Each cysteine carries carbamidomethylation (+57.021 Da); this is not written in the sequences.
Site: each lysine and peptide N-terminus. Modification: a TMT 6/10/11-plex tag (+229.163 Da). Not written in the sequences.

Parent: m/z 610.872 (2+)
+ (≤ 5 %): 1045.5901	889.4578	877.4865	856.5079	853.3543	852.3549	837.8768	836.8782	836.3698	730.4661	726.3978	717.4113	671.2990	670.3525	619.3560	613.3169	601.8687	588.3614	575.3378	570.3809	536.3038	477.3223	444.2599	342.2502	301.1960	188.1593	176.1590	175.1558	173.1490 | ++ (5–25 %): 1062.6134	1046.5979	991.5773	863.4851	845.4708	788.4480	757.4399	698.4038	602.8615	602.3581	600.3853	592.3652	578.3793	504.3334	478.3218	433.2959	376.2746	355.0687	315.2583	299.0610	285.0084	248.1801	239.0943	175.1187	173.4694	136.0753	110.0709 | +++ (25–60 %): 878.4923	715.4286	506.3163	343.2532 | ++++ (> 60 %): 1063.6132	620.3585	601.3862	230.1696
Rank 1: LYNPAGK - secure, 99%
Modified residues: only the fixed ones
Calculated monoisotopic mass: 1219.7331 Da
Bonds covered: 6 of 6
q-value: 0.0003
Source protein: Glycerol-3-phosphate O-acyltransferase-like protein (CTHT_0041240, G0SA73)
Precursor neutral mass: 1219.729 Da
Marked peaks: 376.2746 [y1]; 433.2959 [y2]; 504.3334 [y3]; 601.3862 [y4]; 301.1960 [y4^2]; 715.4286 [y5]; 878.4923 [y6]; 343.2532 [b1]; 506.3163 [b2]; 620.3585 [b3]; 717.4113 [b4]; 788.4480 [b5]; 845.4708 [b6]; 698.4038 [y5-NH3]; 315.2583 [a1]; 478.3218 [a2]; 592.3652 [a3]; 601.8687 [parent-H2O^2]; 602.3581 [parent-NH3^2]; 136.0753 [immonium Y]; 230.1696 [tag ion]; 602.8615 [parent-NH3^2 iso1]

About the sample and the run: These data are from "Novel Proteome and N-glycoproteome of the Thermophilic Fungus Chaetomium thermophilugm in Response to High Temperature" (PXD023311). The biological source of the sample is Thermochaetoides thermophila. Experimental condition: strain: CGMCC 3.17990; material: mycelium; medium: CCM medium; time: 3 days growth; temperature: 30, 50 and 55 °C mixed in one TMT set; fraction: 4. Protein cleavage by trypsin. Note that the data were acquired on Q Exactive Plus with HCD fragmentation.